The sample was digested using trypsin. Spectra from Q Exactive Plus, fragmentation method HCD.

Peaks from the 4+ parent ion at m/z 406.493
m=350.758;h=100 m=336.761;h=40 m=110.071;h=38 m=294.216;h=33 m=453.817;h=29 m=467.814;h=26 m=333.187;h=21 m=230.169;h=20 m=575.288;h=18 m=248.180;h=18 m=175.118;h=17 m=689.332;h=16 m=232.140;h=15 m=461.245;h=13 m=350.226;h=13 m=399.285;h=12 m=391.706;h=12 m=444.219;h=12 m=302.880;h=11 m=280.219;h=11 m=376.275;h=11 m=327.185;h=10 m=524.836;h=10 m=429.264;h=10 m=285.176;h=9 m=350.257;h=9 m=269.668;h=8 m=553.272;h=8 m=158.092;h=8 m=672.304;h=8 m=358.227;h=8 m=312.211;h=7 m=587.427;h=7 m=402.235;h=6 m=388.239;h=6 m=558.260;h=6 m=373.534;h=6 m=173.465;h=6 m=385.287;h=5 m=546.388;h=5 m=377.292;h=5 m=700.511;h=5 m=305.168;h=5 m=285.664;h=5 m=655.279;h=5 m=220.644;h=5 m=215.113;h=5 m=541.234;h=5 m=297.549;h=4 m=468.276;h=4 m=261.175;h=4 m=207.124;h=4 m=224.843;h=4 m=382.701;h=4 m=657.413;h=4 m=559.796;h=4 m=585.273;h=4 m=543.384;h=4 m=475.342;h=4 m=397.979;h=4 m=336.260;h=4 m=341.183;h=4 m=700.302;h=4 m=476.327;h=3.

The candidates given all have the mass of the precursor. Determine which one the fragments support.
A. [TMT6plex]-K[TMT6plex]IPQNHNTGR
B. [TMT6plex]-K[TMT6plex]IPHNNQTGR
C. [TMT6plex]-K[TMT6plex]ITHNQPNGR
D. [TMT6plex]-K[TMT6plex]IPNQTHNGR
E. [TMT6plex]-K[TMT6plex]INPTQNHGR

Final answer: B, [TMT6plex]-K[TMT6plex]IPHNNQTGR. Matched b and y ions by option: 8 for A, 16 for B, 6 for C, 7 for D and 6 for E.

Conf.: 0.99
What each peak is: y1 = 175.12, y2 = 232.14, y3 = 333.19, y4 = 461.25, y5 = 575.29, y6 = 689.33, b1 = 587.43, b1++ = 294.22, b2 = 700.51, b2++ = 350.76, b3++ = 399.29, b4++ = 467.81, b4+++ = 312.21, b5++ = 524.84, b5+++ = 350.23, b6+++ = 388.24, y1-NH3 = 158.09, y2-NH3 = 215.11, y4-NH3 = 444.22, y5-NH3 = 558.26, y6-NH3 = 672.30, precursor-NH3++++ = 402.24, imm(H) = 110.07, intact tag = 230.17